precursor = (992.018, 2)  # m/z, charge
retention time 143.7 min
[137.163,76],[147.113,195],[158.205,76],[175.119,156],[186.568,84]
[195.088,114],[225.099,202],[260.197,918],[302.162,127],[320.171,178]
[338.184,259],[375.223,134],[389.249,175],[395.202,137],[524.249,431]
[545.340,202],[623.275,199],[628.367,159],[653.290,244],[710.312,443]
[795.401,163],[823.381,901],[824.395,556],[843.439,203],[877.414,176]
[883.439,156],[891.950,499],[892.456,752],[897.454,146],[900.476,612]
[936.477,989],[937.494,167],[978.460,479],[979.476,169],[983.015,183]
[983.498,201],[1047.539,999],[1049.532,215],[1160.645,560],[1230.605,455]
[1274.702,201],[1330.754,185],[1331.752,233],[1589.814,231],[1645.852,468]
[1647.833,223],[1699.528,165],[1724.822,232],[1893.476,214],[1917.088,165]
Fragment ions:
- 1047.539: y10+
- 936.477: b9+
- 260.197: y2+
- 823.381: b8+
- 892.456: y17++ isotope
- 900.476: y9+
- 1160.645: y11+
- 891.950: y17++
- 1645.852: y16+
- 710.312: b7+
- 524.249: b5+
- 338.184: b3+
- 653.290: b6+
- 1331.752: y13+ isotope
- 225.099: int. SH
- 983.498: p-NH3++
- 147.113: y1+
- 1330.754: y13+
- 983.015: p-H2O++
- 320.171: b3-H2O+
- 795.401: a8+
- 628.367: y6+
- 883.439: y9-NH3+
- 395.202: b4+
- 375.223: y3+
- 195.088: int. HG
Candidate: LSHGEEGIIFGTNGPVDLK
Confidence: 99%
Modifications: none | Chemical formula: C88H139N23O29 | Monoisotopic mass: 1982.0109 Da | Cleavages seen: 13 of 18 | Residues the ladder does not order: L1-S2, G11-N13, G14-V16

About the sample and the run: Material from Homo sapiens was analysed. Conditions of this sample: material: peripheral blood mononuclear cell nuclear extract; treatment: none (nuclear proteome); extract: nuclear extract, FASP digest; method: label-free, SAX fractionation; fraction: SAX pH 5. Fragmentation by HCD.